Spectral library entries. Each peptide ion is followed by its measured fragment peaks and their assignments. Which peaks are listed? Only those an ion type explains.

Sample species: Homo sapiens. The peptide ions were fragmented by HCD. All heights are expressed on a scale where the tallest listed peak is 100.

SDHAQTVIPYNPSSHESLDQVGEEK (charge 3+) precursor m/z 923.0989
1. 110.071; 5 [H immonium]
2. 129.102; 3 [y1-18]
3. 147.111; 3 [y1]
4. 322.113; 10 [b3-18]
5. 340.125; 35 [b3]
6. 375.165; 10 [internal PYN]
7. 411.161; 35 [b4]
8. 462.218; 21 [y4]
9. 539.220; 20 [b5]
10. 622.253; 9 [b6-18]
11. 640.271; 8 [b6]
12. 721.323; 29 [b7-18]
13. 739.333; 29 [b7]
14. 740.352; 6 [b14-18(2+)]
15. 771.355; 35 [y14(2+)]
16. 828.369; 7 [y15(2+)]
17. 834.402; 7 [b8-18]
18. 852.425; 51 [b8]
19. 855.744; 21 [y23(3+)]
20. 917.086; 21 [precursor-18(3+)]
21. 958.433; 100 [y17(2+)]
22. 1004.483; 19 [y9]
23. 1014.974; 23 [y18(2+)]
24. 1115.028; 16 [y20(2+)]
25. 1133.529; 10 [y10]
26. 1170.559; 7 [y21-17(2+)]
27. 1246.555; 7 [b23(2+)]
28. 1541.718; 9 [y14]
29. 1915.841; 8 [y17]
Reliability: 0.99

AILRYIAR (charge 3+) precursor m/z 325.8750
1. 112.087; 2 [R-17 immonium]
2. 136.076; 1 [Y immonium]
3. 157.133; 43 [a2]
4. 158.092; 4 [y1-17]
5. 175.119; 17 [y1]
6. 185.129; 4 [b2]
7. 229.129; 4 [y2-17]
8. 246.156; 7 [y2]
9. 270.192; 5 [internal LR]
10. 331.192; 4 [y5-17(2+)]
11. 339.705; 4 [y5(2+)]
12. 359.240; 3 [y3]
13. 387.734; 5 [y6-17(2+)]
14. 396.247; 100 [y6(2+)]
15. 433.256; 5 [internal LRY]
16. 452.789; 21 [y7(2+)]
17. 522.304; 22 [y4]
18. 546.336; 7 [internal ILRY]
19. 589.382; 7 [a5]
20. 617.379; 9 [b5]
Reliability: 0.99

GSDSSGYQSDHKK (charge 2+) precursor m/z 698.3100
1. 127.050; 6 [b2-18]
2. 129.102; 10 [y1-18]
3. 130.086; 9 [y1-17]
4. 136.075; 8 [Y immonium]
5. 145.061; 8 [b2]
6. 242.076; 16 [b3-18]
7. 260.085; 12 [b3]
8. 275.205; 11 [y2]
9. 347.120; 11 [b4]
10. 412.266; 36 [y3]
11. 525.256; 12 [y9(2+)]
12. 559.766; 8 [y10-18(2+)]
13. 568.769; 29 [y10(2+)]
14. 596.321; 9 [y5-18]
15. 614.327; 32 [y5]
16. 626.282; 10 [y11(2+)]
17. 689.304; 100 [precursor-18(2+)]
18. 742.383; 16 [y6]
19. 905.445; 14 [y7]
20. 962.466; 72 [y8]
21. 1049.492; 50 [y9]
22. 1136.544; 15 [y10]
Reliability: 0.99

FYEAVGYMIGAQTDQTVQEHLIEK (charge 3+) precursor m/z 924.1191
1. 120.080; 35 [F immonium]
2. 136.075; 42 [Y immonium]
3. 193.097; 10 [internal GY-28]
4. 201.086; 10 [internal EA]
5. 221.092; 10 [internal GY]
6. 257.124; 7 [internal GAQ]
7. 276.155; 10 [y2]
8. 283.144; 100 [a2]
9. 293.113; 6 [internal YE]
10. 300.155; 10 [internal EAV]
11. 311.139; 46 [b2]
12. 320.159; 11 [internal VGY]
13. 352.131; 18 [internal GYM]
14. 364.150; 12 [internal YEA]
15. 389.239; 15 [y3]
16. 440.180; 20 [b3]
17. 493.275; 6 [internal EHLI]
18. 502.320; 11 [y4]
19. 511.216; 17 [b4]
20. 639.379; 17 [y5]
21. 896.472; 11 [y7]
22. 1096.587; 7 [y9]
23. 1224.642; 12 [y10]
24. 1339.661; 14 [y11]
25. 1440.724; 25 [y12]
26. 1568.752; 10 [y13]
Reliability: 0.99